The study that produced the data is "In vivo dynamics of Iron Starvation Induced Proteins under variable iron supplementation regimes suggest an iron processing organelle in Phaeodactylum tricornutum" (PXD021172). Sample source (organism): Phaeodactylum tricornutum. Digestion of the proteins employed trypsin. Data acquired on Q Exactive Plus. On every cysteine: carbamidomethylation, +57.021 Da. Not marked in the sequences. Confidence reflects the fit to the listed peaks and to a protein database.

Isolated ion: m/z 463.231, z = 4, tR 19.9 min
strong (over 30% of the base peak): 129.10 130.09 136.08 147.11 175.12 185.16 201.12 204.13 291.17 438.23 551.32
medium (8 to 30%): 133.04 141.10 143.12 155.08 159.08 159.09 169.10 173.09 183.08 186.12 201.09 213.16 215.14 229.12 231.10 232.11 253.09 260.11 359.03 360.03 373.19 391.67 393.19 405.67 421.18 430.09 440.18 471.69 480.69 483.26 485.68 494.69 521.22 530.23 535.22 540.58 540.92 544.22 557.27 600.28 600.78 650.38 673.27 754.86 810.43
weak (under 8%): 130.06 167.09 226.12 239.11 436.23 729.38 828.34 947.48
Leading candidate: LVEATHHDHCVLFSGK
Confidence: high
Intensity explained: 48%
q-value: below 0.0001
Protein: Uncharacterized protein (PHATRDRAFT_28743, B7G3C6)
Protein positions: 67-82
Peak identities: y1-H2O+ = 129.10 | a2+ = 185.16 | y3+ = 291.17 | y2+ = 204.13 | y1-NH3+ = 130.09 | y1+ = 147.11 | y4+ = 438.23 | y5+ = 551.32 | b2+ = 213.16 | immonium C(cam) = 133.04 | y2-H2O+ = 186.12 | y10++ = 600.28 | y6+ = 650.38 | y13++ = 754.86 | internal CVL = 373.19 | y8+ = 947.48